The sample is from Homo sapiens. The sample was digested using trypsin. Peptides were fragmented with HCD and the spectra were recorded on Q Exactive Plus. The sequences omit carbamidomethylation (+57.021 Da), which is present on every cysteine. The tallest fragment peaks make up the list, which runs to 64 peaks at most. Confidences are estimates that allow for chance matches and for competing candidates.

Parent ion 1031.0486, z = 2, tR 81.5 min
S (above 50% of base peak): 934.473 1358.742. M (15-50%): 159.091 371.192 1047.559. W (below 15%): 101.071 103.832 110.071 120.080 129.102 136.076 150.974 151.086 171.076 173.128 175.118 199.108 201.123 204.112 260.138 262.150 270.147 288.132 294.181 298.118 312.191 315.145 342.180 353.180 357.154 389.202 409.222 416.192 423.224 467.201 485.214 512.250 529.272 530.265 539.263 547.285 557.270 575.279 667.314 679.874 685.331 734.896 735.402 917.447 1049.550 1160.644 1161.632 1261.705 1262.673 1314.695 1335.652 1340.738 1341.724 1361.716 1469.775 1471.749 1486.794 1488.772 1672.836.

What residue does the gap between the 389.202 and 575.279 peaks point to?
A residue mass of 186.079, that of tryptophan (W), matches the observed gap of 186.077.

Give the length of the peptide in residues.
Peptide length = 18 residues.

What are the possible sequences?
SLSTWQPTLLPNNTVFSR
P(correct): 0.99

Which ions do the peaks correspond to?
101.07 = Q immonium, 120.08 = F immonium, 159.09 = W immonium, 173.13 = a2, 175.12 = y1, 199.11 = int. PT, 201.12 = b2, 260.14 = int. TW-CO, 262.15 = y2, 270.15 = b3-H2O, 288.13 = int. TW, 294.18 = int. PTL-H2O, 312.19 = int. PTL, 315.15 = int. WQ, 371.19 = b4-H2O, 389.20 = b4, 409.22 = y3, 416.19 = int. TWQ, 547.29 = a5, 557.27 = b5-H2O, 575.28 = b5, 679.87 = y12 2+, 685.33 = b6-H2O, 734.90 = y13-H2O 2+, 735.40 = y13-H2O 2+ isotope, 917.45 = y8-NH3, 934.47 = y8, 1047.56 = y9, 1160.64 = y10, 1340.74 = y12-H2O, 1341.72 = y12-NH3, 1358.74 = y12, 1469.78 = y13-NH3, 1486.79 = y13